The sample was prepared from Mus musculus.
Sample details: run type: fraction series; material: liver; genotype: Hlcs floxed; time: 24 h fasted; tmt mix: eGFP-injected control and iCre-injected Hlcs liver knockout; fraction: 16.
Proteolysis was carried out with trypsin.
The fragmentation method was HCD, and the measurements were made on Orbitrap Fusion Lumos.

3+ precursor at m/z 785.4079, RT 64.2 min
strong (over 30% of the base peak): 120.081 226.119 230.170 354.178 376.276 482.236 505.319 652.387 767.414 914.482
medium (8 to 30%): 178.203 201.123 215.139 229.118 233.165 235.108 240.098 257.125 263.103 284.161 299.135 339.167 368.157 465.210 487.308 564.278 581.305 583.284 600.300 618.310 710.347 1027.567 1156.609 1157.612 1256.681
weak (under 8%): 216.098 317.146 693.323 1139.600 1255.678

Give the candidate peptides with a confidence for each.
{"LSTSQTPQQQVELFDFEK(tmt)": 0.99}

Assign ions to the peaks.
376.276 [y1]; 505.319 [y2]; 652.387 [y3]; 767.414 [y4]; 914.482 [y5]; 1027.567 [y6]; 1156.609 [y7]; 1255.678 [y8]; 201.123 [b2]; 618.310 [b6]; 487.308 [y2-18]; 284.161 [b3-18]; 600.300 [b6-18]; 216.098 [int SQ]; 226.119 [int PQ]; 229.118 [int VE]; 235.108 [int FD-28]; 257.125 [int QQ]; 263.103 [int FD]; 299.135 [int TSQ-18]; 317.146 [int TSQ]; 354.178 [int PQQ]; 482.236 [int PQQQ]; 581.305 [int PQQQV]; 710.347 [int PQQQVE]; 120.081 [imm(F)]; 230.170 [cleaved tag]; 1157.612 [y7 iso1]; 1256.681 [y8 iso1]

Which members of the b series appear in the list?
b2 and b6.

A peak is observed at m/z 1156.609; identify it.
The m/z 1156.609 peak is y7, meaning the last 7 residues (ELFDFEK), charge 1+.

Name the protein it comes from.
Carnitine O-palmitoyltransferase 1, liver isoform (Cpt1a, P97742), residues 684 to 701.

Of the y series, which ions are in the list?
y1, y2, y3, y4, y5, y6, y7 and y8.